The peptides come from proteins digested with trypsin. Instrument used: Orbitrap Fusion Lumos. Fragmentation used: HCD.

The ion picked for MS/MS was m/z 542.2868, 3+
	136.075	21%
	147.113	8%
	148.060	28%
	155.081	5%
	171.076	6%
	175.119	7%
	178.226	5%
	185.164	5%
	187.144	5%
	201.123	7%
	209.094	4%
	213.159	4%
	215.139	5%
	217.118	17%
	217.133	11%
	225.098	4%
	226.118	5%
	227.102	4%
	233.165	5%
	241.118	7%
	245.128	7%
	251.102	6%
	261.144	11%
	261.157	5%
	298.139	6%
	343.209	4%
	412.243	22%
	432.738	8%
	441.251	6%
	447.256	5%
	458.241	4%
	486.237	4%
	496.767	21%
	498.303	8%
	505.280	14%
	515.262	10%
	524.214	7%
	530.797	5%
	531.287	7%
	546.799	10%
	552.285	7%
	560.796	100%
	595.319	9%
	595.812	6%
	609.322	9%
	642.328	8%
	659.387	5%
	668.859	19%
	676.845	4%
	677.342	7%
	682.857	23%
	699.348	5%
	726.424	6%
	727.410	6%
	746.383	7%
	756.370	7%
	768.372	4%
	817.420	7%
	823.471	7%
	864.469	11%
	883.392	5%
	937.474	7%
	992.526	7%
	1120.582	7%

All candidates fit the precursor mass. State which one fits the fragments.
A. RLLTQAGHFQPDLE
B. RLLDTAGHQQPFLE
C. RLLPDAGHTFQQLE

B.

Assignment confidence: 99%
Marked peaks:
y1 +E: 148.06
y2 +L: 261.14
b4: 498.30
b7 +TAG: 727.41
b8 +H: 864.47
b8++: 432.74
b9 +Q: 992.53
b9++: 496.77
b10 +Q: 1120.58
b10++: 560.80
b11++ +P: 609.32
b12++ +F: 682.86
b10-NH3++: 552.29